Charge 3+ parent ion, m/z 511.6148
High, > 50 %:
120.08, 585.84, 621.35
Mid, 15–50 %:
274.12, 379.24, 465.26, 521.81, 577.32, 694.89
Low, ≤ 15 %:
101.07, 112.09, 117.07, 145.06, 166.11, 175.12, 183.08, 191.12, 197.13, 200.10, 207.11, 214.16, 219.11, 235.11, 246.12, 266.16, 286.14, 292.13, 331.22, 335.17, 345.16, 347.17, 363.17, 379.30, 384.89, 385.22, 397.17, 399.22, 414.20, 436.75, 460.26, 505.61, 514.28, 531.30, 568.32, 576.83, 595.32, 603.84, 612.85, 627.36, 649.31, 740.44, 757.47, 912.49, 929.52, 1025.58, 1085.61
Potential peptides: {"GSFAQLGDLLAERR": 0.99}
PTMs: none
Elemental formula: C66H109N21O21
Calculated mass: 1531.8107 Da
Precursor mass error: +7.7 ppm
Share of listed intensity explained: 94%
Source protein: Alcohol dehydrogenase, iron-containing (DVU_0353, Q72F61)
Position in protein: 16-29
Precursor neutral mass: 1531.823 Da
Order not fixed by the main ion series: G1-S2
Annotated peaks:
mz,ion
101.07,Imm-Q
112.09,Imm-R-NH3
117.07,a2
120.08,Imm-F
145.06,b2
166.11,y2 2+
175.12,y1
191.12,internal FA-CO
200.10,internal AQ
207.11,internal SF-CO
219.11,internal FA
235.11,internal SF
266.16,y4 2+
274.12,b3-H2O
286.14,internal LGD
292.13,b3
331.22,y2
335.17,a4
345.16,b4-H2O
347.17,internal FAQ
363.17,b4
379.24,y6 2+
399.22,internal LGDL
436.75,y7 2+
460.26,y3
465.26,y8 2+
505.61,parent-H2O 3+
514.28,y4-NH3
521.81,y9 2+
531.30,y4
576.83,y10-H2O 2+
577.32,y10-NH3 2+
585.84,y10 2+
612.85,y11-NH3 2+
621.35,y11 2+
627.36,y5-NH3
694.89,y12 2+
740.44,y6-NH3
757.47,y6
912.49,y8-NH3
929.52,y8
1025.58,y9-NH3

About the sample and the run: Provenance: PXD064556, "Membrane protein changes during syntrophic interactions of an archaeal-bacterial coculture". Organisms in this study: Nitratidesulfovibrio vulgaris str. Hildenborough and Methanococcus maripaludis S2. Experimental condition: material: whole cells; medium: CCMA medium, anaerobic, 37 °C; time: stationary phase. The protein sample was treated with trypsin for digestion. The mass spectrometer used was Orbitrap Exploris 480, with HCD as the fragmentation method.